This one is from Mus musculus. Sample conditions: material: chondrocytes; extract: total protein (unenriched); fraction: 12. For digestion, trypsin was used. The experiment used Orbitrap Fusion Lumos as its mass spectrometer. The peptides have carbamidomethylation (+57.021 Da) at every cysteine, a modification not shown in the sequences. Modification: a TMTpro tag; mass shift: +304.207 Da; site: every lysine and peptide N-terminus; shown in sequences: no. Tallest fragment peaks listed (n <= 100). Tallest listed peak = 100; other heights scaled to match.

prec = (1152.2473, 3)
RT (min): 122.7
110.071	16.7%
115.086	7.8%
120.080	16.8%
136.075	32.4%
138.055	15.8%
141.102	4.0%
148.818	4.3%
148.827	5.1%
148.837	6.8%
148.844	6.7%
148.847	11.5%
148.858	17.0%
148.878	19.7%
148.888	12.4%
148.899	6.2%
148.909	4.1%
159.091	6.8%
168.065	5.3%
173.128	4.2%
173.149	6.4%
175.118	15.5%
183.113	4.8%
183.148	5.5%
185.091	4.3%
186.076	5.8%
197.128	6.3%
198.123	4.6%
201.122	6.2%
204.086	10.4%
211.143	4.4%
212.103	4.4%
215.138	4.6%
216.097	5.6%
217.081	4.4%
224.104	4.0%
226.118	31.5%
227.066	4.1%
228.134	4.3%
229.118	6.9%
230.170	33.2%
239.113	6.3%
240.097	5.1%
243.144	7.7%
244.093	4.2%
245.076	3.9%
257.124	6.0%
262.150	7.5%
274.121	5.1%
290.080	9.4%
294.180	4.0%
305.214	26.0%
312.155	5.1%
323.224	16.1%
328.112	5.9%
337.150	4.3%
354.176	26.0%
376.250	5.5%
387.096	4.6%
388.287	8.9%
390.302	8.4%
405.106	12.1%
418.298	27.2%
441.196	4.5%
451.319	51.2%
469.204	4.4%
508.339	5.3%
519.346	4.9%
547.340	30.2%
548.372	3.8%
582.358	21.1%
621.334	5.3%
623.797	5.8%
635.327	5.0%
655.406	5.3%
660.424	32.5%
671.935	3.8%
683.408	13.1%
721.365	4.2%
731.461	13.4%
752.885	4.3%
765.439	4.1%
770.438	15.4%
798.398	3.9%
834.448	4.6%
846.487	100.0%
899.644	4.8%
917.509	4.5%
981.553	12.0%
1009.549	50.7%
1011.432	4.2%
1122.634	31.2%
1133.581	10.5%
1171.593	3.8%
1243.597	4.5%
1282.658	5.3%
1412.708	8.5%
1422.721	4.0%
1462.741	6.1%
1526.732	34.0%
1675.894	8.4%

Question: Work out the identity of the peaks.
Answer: 451.32 y1 | 582.36 y2 | 683.41 y3 | 770.44 y4 | 917.51 y5 | 1133.58 y7 | 1462.74 y10 | 418.30 b1 | 547.34 b2 | 660.42 b3 | 731.46 b4 | 846.49 b5 | 1009.55 b6 | 1122.63 b7 | 1282.66 b8 | 1526.73 b10 | 390.30 a1 | 519.35 a2 | 981.55 a6 | 173.13 internal LS-CO | 183.11 internal LS-H2O | 198.12 internal PQ-CO | 201.12 internal LS | 217.08 internal DT | 226.12 internal PQ | 227.07 internal ED-H2O | 245.08 internal ED | 257.12 internal QQ | 274.12 internal LC | 290.08 internal CE | 354.18 internal PQQ | 387.10 internal CED-H2O | 405.11 internal CED | 469.20 internal DPQQ | 120.08 imm(F) | 136.08 imm(Y) | 305.21 cleaved tag

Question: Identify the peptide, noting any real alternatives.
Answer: LELADYLCEDPQQLSLEDTFSTMK (prob. 99%)

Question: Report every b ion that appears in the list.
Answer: b1, b2, b3, b4, b5, b6, b7, b8 and b10.